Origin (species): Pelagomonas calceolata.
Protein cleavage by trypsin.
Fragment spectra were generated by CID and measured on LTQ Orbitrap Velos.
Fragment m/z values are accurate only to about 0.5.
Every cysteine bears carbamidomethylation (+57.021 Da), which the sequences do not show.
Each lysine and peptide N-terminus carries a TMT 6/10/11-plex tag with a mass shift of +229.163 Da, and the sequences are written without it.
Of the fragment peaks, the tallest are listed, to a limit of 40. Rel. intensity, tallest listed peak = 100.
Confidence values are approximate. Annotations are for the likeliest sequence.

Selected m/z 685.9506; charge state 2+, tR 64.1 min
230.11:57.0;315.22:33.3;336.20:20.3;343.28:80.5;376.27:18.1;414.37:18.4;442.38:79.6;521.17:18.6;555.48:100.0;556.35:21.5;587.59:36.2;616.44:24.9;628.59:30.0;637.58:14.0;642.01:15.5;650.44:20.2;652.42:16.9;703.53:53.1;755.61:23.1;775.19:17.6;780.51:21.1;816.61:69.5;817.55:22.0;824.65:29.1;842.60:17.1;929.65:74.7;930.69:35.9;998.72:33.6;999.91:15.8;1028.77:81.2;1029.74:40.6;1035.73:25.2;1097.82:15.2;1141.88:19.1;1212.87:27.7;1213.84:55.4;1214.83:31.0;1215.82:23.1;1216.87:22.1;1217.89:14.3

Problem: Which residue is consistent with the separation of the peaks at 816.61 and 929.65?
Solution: The distance between the peaks is 113.04, which fits the residue mass of leucine or isoleucine (L/I), 113.08.

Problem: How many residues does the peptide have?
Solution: A total of 11 residues.

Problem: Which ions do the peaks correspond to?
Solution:
616.44 → y6
703.53 → y7
816.61 → y8
929.65 → y9
1028.77 → y10
343.28 → b1
442.38 → b2
555.48 → b3
755.61 → b5
842.60 → b6
998.72 → b8
1097.82 → b9
650.44 → b4-H2O
824.65 → b6-H2O
315.22 → a1
414.37 → a2
556.35 → b3 isotope
817.55 → y8 isotope
930.69 → y9 isotope
999.91 → b8 isotope
1029.74 → y10 isotope

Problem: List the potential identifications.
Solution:
1) LVLLSSVGVVR [0.99]

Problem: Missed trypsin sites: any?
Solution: None were missed.

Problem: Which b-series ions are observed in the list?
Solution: b1, b2, b3, b5, b6, b8 and b9.